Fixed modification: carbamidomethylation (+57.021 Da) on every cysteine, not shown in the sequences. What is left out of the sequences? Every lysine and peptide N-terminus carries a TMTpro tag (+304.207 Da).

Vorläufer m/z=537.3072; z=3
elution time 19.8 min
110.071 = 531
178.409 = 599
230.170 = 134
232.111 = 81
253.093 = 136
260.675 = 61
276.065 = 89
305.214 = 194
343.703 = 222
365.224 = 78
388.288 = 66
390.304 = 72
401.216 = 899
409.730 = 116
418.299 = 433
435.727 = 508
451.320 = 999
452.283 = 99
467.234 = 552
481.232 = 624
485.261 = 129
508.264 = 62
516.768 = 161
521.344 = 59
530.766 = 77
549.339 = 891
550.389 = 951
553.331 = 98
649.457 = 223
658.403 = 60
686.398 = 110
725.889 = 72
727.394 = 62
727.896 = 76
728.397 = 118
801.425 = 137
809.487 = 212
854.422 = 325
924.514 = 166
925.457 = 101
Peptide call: IMHDCVVK
Chance of being right: 99%
PTMs: only the fixed ones; Molecular formula: C58[13C]14H122N14[15N]4O18S2; Error: +1.3 ppm; Intensity explained: 67%; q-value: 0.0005; Termini: one end was not made by the enzyme
Fragment ions: 451.320: y1 | 550.389: y2 | 401.216: b4++ | 549.339: b2 | 481.232: b5++ | 110.071: imm(H) | 418.299: b1 | 649.457: y3 | 343.703: b3++ | 809.487: y4 | 305.214: whole tag | 924.514: y5 | 801.425: b4 | 253.093: internal-HD | 686.398: b3 | 276.065: internal-DC | 530.766: b6++ | 390.304: a1 | 658.403: a3 | 521.344: a2

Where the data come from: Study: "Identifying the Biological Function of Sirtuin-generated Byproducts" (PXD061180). Sample from Homo sapiens. Recorded for this sample: strain: HCT116; material: cell lysate; extract: soluble fraction after 48-58 °C heat gradient; multiplexed treatments: water control, O-acetyl-ADP-ribose, ADP-ribose, nicotinamide, NAD, AMP (1 mM each). The proteins had been digested by trypsin. For these measurements the instrument was Orbitrap Fusion Lumos and fragmentation was done by HCD.